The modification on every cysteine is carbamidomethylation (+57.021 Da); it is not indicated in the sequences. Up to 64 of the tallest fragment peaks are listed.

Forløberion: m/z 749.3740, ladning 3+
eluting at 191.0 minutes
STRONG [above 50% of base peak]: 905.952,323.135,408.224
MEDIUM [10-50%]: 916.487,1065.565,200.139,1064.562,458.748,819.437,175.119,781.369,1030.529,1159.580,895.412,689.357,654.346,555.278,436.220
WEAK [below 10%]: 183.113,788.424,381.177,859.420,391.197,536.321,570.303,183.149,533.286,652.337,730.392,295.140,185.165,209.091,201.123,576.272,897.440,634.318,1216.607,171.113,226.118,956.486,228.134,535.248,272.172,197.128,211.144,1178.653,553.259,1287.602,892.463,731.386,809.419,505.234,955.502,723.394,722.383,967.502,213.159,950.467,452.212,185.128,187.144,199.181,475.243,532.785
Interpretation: [-17.0265]-QPNIPPADATVENPPADLFTR (prob. 0.99)
Modified residues: cyclisation to pyroglutamate on the N-terminus
Formula: C100H152N26O33
Explained intensity: 61%
Bond coverage: 10 of 20
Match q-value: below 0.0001
Residues whose order the peaks leave open: Q1-P2, P5-V11, A16-D17, L18-T20
Peaks accounted for: 175.119 y_1, 183.113 TV-H2O internal, 183.149 IP-CO internal, 200.139 NI-CO internal, 201.123 TV internal, 209.091 b_2, 211.144 IP internal, 228.134 NI internal, 295.140 a_3, 323.135 b_3, 381.177 PPAD internal, 408.224 a_4, 436.220 b_4, 452.212 PPADA internal, 458.748 y_8 2+, 536.321 y_4, 553.259 PPADAT internal, 555.278 PADATV internal, 634.318 y_5-NH3, 722.383 y_6, 819.437 y_7, 897.440 y_17-NH3 2+, 905.952 y_17 2+, 916.487 y_8, 1030.529 y_9, 1159.580 y_10

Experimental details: Peptides were generated by digestion with trypsin. These are HCD spectra acquired on Q Exactive.